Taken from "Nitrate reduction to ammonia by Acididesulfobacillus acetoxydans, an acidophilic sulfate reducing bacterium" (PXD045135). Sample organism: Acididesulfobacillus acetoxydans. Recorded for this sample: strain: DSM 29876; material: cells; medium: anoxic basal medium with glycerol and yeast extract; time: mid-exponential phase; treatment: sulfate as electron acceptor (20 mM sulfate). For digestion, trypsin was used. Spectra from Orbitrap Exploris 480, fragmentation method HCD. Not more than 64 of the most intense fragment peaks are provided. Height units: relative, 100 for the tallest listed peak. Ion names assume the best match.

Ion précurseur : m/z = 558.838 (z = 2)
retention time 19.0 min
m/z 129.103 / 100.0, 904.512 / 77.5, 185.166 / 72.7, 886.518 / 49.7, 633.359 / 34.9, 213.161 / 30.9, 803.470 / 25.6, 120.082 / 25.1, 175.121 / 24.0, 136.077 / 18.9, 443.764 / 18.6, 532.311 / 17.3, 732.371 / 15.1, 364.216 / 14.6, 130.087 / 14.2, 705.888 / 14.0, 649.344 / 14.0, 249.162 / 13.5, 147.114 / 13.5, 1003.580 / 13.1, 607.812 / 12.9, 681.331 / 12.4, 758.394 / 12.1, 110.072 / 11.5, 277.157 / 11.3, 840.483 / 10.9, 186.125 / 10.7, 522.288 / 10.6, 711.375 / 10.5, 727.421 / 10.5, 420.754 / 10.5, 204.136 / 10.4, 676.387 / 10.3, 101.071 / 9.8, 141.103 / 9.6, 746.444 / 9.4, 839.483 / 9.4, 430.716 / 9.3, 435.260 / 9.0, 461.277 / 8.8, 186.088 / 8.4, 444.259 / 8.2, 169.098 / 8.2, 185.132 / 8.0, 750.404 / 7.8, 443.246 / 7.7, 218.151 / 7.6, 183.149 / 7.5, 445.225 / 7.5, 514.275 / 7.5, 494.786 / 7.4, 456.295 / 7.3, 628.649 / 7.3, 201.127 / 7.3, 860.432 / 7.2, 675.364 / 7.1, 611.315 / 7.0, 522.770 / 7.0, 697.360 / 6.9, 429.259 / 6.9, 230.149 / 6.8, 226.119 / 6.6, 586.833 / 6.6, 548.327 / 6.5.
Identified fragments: y1 +K at 147.11; y2 +A at 218.15; y5 +SGV at 461.28; y6 +A at 532.31; y7 +T at 633.36; y8 +L at 746.44; y9 +G at 803.47; y10 +T at 904.51; y11 +V at 1003.58; b2 +LV at 213.16; y1-H2O at 129.10; y1-NH3 at 130.09; y2-NH3 at 201.13; a2 at 185.17
Top hit: LVTGLTASGVAK
How sure: secure, 99%
Modified residues: none | Bonds covered: 9 of 11 | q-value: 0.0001 | Source protein: Pterin binding enzyme (DEACI_0769, A0A8S0Y358) | Protein positions: 142-153 | Observed mass: 1115.661 Da